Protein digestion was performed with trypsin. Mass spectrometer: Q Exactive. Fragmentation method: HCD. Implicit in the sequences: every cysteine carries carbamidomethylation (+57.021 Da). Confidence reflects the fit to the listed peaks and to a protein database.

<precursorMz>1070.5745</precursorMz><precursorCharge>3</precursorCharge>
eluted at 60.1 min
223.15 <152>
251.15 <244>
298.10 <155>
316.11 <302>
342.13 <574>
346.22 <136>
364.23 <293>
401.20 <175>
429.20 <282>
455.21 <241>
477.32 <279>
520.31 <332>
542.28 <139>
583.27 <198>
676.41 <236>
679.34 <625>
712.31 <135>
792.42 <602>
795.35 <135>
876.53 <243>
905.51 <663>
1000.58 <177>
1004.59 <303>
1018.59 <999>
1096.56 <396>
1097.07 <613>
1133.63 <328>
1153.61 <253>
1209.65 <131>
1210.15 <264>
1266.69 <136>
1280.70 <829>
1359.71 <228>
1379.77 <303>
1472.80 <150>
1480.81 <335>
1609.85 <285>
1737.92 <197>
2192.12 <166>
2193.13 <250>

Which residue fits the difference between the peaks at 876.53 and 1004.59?
The interval measures 128.06 and matches glutamine (Q), residue mass 128.06.

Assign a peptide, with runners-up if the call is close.
  EADIIHILIPDEIQETVFEQSIRPYLK: confident

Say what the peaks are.
* 520.31 = y4
* 676.41 = y5
* 876.53 = y7
* 1004.59 = y8
* 1133.63 = y9
* 1280.70 = y10
* 1379.77 = y11
* 1480.81 = y12
* 1609.85 = y13
* 1737.92 = y14
* 2192.12 = y18
* 1096.56 = y18 2+
* 1209.65 = y20 2+
* 316.11 = b3
* 429.20 = b4
* 542.28 = b5
* 679.34 = b6
* 792.42 = b7
* 905.51 = b8
* 1018.59 = b9
* 1359.71 = b12
* 1472.80 = b13
* 298.10 = b3-H2O
* 1000.58 = b9-H2O
* 401.20 = a4
* 223.15 = internal IH-CO
* 251.15 = internal IH
* 342.13 = internal PDE
* 364.23 = internal IIH
* 455.21 = internal IPDE
* 477.32 = internal IIHI
* 583.27 = internal PDEIQ
* 712.31 = internal PDEIQE
* 1097.07 = y18 2+ iso1
* 1210.15 = y20 2+ iso1
* 2193.13 = y18 iso1

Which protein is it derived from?
Ketol-acid reductoisomerase (NADP(+)) (ilvC, O27491, Methanothermobacter thermautotrophicus), residues 72 to 98.

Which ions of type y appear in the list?
y4, y5, y7, y8, y9, y10, y11, y12, y13, y14, y18 and y20.